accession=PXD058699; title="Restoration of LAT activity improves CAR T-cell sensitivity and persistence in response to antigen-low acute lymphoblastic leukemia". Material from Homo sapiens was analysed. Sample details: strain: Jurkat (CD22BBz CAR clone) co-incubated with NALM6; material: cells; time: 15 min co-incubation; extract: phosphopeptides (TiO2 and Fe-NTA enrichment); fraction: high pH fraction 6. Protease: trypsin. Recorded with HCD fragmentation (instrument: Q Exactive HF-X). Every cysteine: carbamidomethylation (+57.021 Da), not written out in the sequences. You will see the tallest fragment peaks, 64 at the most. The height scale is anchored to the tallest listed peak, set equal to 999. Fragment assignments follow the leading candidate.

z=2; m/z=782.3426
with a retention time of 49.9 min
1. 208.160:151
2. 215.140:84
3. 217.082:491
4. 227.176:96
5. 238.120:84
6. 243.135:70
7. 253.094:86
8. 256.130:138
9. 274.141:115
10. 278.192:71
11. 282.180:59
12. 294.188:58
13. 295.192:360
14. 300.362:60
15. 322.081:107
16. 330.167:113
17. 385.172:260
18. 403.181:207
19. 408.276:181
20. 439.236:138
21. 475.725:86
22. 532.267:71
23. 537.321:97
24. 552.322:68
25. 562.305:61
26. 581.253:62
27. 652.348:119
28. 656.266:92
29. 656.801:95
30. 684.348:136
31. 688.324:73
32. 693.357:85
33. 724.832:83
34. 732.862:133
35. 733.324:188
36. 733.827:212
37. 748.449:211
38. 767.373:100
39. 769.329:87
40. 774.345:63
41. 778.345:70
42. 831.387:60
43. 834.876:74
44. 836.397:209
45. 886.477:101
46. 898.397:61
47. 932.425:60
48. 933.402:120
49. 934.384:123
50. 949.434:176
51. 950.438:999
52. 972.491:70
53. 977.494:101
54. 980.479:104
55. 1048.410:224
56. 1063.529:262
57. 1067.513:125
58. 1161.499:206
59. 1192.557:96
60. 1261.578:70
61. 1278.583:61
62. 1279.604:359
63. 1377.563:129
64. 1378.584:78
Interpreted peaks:
y2: 208.160
int(EI-CO): 215.140
int(SE): 217.082
int(EI): 243.135
b3-H2O: 256.130
b3: 274.141
y3: 295.192
int(SEI): 330.167
b4-H2O: 385.172
b4: 403.181
y4: 408.276
y9-H3PO4^2+: 475.725
y10-H3PO4^2+: 532.267
y5: 537.321
y10^2+: 581.253
y6: 652.348
y7: 767.373
y8-H3PO4: 836.397
y9-H3PO4: 950.438
y9: 1048.410
y10-H3PO4: 1063.529
y10: 1161.499
y11-H3PO4: 1192.557
y12-H3PO4: 1279.604
y12: 1377.563
Likeliest peptide: SVSEINS(ph)DDELSGK(+4) [0.99]
Mods: phosphorylation on S7 and a SILAC label on K14 | Precursor error: +3.6 ppm | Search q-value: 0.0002 | Precursor neutral mass: 1562.671 Da